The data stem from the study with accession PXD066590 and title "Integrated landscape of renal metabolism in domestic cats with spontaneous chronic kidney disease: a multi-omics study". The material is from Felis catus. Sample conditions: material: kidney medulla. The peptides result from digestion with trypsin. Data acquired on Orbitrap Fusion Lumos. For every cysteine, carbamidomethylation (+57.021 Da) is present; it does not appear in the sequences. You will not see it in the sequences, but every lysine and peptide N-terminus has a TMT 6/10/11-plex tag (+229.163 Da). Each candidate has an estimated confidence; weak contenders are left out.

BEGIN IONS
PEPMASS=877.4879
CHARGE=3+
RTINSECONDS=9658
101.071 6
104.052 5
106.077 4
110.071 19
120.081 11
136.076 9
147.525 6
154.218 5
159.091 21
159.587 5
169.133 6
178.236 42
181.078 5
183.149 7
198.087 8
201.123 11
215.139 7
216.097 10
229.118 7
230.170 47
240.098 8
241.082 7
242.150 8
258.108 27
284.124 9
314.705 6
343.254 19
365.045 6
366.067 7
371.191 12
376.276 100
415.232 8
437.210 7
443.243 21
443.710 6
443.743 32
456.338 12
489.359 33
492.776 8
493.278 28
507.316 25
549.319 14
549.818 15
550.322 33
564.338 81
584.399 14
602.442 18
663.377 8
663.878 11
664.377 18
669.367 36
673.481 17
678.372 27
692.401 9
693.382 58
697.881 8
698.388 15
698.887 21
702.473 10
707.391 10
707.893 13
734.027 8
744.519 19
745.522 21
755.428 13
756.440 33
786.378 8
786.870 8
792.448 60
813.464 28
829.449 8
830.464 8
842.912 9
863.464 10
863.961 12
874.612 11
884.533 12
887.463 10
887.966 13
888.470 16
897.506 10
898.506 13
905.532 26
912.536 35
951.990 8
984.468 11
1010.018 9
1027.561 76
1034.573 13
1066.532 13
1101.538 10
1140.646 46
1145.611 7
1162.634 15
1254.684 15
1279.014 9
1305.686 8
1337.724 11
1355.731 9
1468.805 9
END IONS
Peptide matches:
#1 IIQGDGVDINTLQEIVEGMK	99%
Protein: Nicotinamide phosphoribosyltransferase (NAMPT, A0ABI7XB65) | Protein positions: 375-394 | Order taken from the database: G4-D5
Interpreted peaks: 376.276 y1, 564.338 y3, 1027.561 b8, 792.448 y5, 693.382 y4, 230.170 intact tag, 1140.646 b9, 912.536 b7, 756.440 b5, 813.464 b6, 258.108 int(QE), 905.532 y6, 507.316 y2, 343.254 b1, 1162.634 y8, 1254.684 b10, 584.399 b3, 1034.573 y7, 456.338 b2, 371.191 int(LQE), 201.123 int(DI-28), 1337.724 b11-18, 216.097 int(NT), 1355.731 b11, 240.098 int(QE-18), 198.087 int(NT-18), 242.150 int(IQ), 229.118 int(DI), 1145.611 y8-17, 215.139 int(TL), 101.071 imm(Q), 104.052 imm(M)